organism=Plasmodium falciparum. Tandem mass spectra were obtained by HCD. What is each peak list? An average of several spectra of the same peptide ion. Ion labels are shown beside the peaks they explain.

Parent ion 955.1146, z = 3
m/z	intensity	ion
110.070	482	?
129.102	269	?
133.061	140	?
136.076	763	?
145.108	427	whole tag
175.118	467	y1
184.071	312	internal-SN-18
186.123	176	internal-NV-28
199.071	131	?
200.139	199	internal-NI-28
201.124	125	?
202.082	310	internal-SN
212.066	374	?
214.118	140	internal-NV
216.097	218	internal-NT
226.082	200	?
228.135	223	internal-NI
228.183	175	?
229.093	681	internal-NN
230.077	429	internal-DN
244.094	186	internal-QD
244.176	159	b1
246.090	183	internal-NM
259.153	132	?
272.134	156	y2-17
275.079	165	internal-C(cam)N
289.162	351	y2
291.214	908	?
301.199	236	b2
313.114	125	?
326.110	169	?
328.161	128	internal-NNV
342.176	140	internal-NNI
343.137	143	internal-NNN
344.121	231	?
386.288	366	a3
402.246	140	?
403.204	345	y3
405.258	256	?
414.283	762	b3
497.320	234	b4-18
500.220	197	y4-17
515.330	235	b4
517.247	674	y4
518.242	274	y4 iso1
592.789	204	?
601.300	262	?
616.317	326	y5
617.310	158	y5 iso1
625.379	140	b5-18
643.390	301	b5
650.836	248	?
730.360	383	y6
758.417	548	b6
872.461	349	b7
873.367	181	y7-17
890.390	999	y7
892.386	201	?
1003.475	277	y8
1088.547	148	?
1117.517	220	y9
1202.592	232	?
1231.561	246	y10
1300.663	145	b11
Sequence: (itraq4)-VGITQDNTNNVSNMNNIC(cam)NVNNNR, 99%
Elemental formula: C109[13C]3H187N40[15N]O43S2
Calculated mass: 2862.3219 Da
Bond coverage: 18 of 23